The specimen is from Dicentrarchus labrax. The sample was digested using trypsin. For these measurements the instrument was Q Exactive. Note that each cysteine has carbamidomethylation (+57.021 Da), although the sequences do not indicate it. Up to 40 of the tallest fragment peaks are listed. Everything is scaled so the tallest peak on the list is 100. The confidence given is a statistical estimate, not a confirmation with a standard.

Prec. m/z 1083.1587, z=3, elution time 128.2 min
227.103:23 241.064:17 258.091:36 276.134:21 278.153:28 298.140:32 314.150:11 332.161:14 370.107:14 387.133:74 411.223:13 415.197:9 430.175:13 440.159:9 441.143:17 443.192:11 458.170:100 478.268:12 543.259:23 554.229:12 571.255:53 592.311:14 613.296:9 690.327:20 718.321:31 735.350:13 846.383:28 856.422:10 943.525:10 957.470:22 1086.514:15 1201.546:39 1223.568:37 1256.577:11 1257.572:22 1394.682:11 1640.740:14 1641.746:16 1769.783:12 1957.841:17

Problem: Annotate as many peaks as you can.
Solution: {"y2": 278.153, "y4": 478.268, "y5": 592.311, "y7": 856.422, "y8": 957.470, "y9": 1086.514, "y10": 1223.568, "y14": 1640.740, "y15": 1769.783, "y17": 1957.841, "y21^2+": 1201.546, "b2": 258.091, "b3": 387.133, "b4": 458.170, "b5": 571.255, "b6": 718.321, "b7": 846.383, "y22-18^2+": 1256.577, "b4-18": 440.159, "a4": 430.175, "a5": 543.259, "a6": 690.327, "internal-PE": 227.103, "internal-FQ": 276.134, "internal-PEA": 298.140, "internal-PSF-18": 314.150, "internal-PSF": 332.161, "internal-PEAL": 411.223, "y14 M+1": 1641.746}

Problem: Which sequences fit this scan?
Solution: CPEALFQPSFLGMESCGIHETTYNSIMK, near certain, 99%

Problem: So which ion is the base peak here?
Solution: The annotation at m/z 458.170 is b4, which stands for the first 4 residues (CPEA), charge 1+.

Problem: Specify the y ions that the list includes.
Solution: y2, y4, y5, y7, y8, y9, y10, y14, y15, y17 and y21.

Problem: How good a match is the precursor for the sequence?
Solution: The m/z calculates to 1083.1571, so the error is +1.5 ppm.